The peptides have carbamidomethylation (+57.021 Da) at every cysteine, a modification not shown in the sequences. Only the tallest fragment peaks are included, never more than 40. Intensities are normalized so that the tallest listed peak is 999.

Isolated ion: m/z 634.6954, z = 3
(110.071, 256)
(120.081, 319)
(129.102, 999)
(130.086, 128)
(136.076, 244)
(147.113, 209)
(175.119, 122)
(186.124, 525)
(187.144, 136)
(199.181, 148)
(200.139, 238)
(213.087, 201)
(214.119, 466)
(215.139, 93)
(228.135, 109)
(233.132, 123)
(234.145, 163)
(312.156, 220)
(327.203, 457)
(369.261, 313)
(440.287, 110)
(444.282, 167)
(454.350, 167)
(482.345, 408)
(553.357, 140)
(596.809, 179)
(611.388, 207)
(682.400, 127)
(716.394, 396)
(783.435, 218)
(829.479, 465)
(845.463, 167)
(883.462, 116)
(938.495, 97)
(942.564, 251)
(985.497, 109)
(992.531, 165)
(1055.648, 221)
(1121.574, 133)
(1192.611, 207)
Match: KAPDVILNIDHIEPISK
Confidence: probable
Alternative assignments: none close
Modified residues: none; Mass error: +1.1 ppm; Matched intensity: 24%; Backbone bonds with an ion: 5 of 16; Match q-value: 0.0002; Stretches of unproven order: K1-A2, P3-I9, D10-E13, P14-I15
What each peak is:
110.071: imm H
129.102: y1-H2O
130.086: y1-NH3
147.113: y1
200.139: b2
234.145: y2
444.282: y4
938.495: y8
Probable co-eluting peptide: NVLIIGGEGVVAK (2+, m/z 634.88): b2 214.119, b3 327.203, b4 440.287, y8 716.394, y9 829.479, y10 942.564, y11 1055.648

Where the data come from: Peptides were generated by digestion with trypsin. Acquisition details: instrument Orbitrap Exploris 480, fragmentation HCD.